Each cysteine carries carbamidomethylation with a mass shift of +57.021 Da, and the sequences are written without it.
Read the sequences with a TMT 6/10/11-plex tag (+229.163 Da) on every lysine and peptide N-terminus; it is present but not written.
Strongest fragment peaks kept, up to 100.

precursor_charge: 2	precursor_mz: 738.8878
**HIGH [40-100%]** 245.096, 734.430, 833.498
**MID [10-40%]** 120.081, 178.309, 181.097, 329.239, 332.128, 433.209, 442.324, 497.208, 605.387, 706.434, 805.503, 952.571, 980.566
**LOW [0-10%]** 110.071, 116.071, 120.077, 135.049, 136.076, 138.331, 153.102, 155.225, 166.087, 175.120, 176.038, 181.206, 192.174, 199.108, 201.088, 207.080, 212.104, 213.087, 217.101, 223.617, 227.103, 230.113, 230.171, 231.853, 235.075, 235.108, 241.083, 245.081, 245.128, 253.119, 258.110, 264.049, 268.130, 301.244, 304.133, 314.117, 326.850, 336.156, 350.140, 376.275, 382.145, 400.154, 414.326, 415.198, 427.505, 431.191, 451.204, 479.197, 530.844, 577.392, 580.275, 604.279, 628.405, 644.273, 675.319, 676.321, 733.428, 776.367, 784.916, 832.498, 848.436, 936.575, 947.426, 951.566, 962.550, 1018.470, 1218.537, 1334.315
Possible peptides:
- VLYEVFPM[Oxidation]SF	confident
Modified residues: oxidation on M8
Formula: C69[13C]4H106N11[15N]O18S
Error: +2.5 ppm
Explained intensity: 79%
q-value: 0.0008
Specificity: one end was not made by the enzyme
Order taken from the database: none
Annotation: F immonium (120.081), Y immonium (136.076), y1 (166.087), internal-M[Oxidation]S-CO (207.080), internal-PM[Oxidation]-CO (217.101), whole tag (230.171), internal-M[Oxidation]S (235.075), y2-H2O (235.108), internal-PM[Oxidation] (245.096), internal-FP (245.128), y2 (253.119), a1 (301.244), internal-PM[Oxidation]S-H2O (314.117), b1 (329.239), internal-PM[Oxidation]S (332.128), y3-CH4SO (336.156), y3-H2O (382.145), y3 (400.154), a2 (414.326), y4-CH4SO (433.209), b2 (442.324), y4-H2O (479.197), y4 (497.208), a3 (577.392), y5-CH4SO (580.275), b3 (605.387), y5 (644.273), a4 (706.434), b4 (734.430), a5 (805.503), b5 (833.498), a6 (952.571), b6-H2O (962.550), b6 (980.566)

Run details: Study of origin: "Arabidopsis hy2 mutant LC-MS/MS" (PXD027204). The biological source of the sample is Arabidopsis thaliana. The sample: strain: Col-4; material: seedlings; genotype: wild type; medium: half-strength Murashige and Skoog, 1% sucrose, agar; fraction: 5. The protease here was trypsin. Mass spectrometer Orbitrap Fusion Lumos, fragmentation HCD.